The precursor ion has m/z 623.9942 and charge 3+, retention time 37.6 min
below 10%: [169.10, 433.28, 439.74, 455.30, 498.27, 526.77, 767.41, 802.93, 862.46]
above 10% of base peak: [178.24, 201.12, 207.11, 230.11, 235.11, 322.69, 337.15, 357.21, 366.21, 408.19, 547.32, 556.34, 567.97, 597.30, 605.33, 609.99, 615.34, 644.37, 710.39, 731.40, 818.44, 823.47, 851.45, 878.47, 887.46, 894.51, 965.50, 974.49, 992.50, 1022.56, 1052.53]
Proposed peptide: [+43.0058]-GLKLTFDSSFSPNTGKK
Match confidence: 90%
Mods: carbamylation on the N-terminus; Calculated mass: 1868.9632 Da; Bond coverage: 9 of 16; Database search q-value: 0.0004; Protein: Non-selective voltage-gated ion channel VDAC1 (VDAC1, P21796); Protein positions: 94-110; Taxon: Homo sapiens; Stretches of unproven order: G1-L4, F6-D7, T14-K17
Annotated peaks: 433.28 -> y4, 547.32 -> y5, 644.37 -> y6, 322.69 -> y6++, 731.40 -> y7, 366.21 -> y7++, 878.47 -> y8, 439.74 -> y8++, 965.50 -> y9, 1052.53 -> y10, 526.77 -> y10++, 455.30 -> b4, 556.34 -> b5, 818.44 -> b7, 992.50 -> b9, 887.46 -> b8-H2O, 974.49 -> b9-H2O, 207.11 -> internal-SF-CO, 235.11 -> internal-SF, 498.27 -> internal-PNTGK

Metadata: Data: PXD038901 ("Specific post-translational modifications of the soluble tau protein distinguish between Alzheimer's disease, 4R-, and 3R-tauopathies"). The specimen is from Homo sapiens. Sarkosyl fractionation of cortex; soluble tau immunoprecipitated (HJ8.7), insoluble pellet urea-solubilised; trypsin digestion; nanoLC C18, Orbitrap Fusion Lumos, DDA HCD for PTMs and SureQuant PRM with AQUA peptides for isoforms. Sample details: material: post mortem brain cortex. Digestion protease: trypsin. These are HCD spectra acquired on Orbitrap Fusion Lumos.